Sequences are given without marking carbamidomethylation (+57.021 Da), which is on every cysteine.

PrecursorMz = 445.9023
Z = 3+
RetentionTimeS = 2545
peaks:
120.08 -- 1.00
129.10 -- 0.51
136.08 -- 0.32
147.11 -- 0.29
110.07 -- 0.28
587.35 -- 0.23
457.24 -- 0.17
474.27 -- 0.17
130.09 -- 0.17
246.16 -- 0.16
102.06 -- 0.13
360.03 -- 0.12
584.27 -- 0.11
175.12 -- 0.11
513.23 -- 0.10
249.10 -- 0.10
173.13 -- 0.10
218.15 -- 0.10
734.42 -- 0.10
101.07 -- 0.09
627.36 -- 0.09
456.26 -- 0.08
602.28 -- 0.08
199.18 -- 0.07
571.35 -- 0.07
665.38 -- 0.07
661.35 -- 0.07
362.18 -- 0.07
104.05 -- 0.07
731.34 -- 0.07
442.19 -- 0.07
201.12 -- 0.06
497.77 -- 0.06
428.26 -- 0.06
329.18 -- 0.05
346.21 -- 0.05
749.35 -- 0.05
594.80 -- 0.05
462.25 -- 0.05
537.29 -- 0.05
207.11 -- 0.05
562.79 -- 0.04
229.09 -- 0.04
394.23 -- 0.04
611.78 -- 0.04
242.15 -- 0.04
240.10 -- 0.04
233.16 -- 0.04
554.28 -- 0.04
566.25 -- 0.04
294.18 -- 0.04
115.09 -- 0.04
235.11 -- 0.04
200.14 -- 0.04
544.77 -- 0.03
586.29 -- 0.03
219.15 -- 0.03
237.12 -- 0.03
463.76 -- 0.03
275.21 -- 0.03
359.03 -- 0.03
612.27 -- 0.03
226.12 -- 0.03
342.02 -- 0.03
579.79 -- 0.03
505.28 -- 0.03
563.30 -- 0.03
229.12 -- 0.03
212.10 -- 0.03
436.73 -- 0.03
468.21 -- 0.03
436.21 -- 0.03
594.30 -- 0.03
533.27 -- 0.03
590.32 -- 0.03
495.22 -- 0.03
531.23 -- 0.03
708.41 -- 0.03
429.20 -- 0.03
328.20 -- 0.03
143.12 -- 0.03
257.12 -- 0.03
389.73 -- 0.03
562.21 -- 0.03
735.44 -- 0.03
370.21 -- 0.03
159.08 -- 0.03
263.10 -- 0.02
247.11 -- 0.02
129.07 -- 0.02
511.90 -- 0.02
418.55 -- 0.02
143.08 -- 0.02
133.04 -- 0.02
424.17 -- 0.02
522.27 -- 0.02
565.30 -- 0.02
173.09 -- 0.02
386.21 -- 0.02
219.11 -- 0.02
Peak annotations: 147.11: y1, 218.15: y2, 346.21: y3, 474.27: y4, 587.35: y5, 294.18: y5^2, 734.42: y6, 173.09: b3^2, 602.28: b6, 749.35: b7, 129.10: y1-H2O, 130.09: y1-NH3, 200.14: y2-H2O, 201.12: y2-NH3, 329.18: y3-NH3, 456.26: y4-H2O, 457.24: y4-NH3, 229.12: y4-NH3^2, 442.19: b4-H2O, 513.23: b5-H2O, 584.27: b6-H2O, 731.34: b7-H2O, 586.29: b11-H2O^2, 102.06: a1, 115.09: internal AA-CO, 143.08: internal AA, 219.11: internal AF, 242.15: internal LQ, 257.12: internal QQ, 370.21: internal LQQ, 386.21: internal KDAA, 101.07: imm Q, 120.08: imm F, 219.15: y2+i
Shortlist:
* ESKDAAFLQQAK (99%)
Mass error: +1.5 ppm
Explained intensity: 54%
Measured neutral mass: 1334.685 Da
Order not shown by the fragments: E1-K3, D4-A6

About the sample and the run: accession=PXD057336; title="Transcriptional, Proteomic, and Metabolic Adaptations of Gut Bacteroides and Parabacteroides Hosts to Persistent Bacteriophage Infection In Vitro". The proteins underwent trypsin digestion. Note that the data were acquired on Orbitrap Exploris 480 with HCD fragmentation.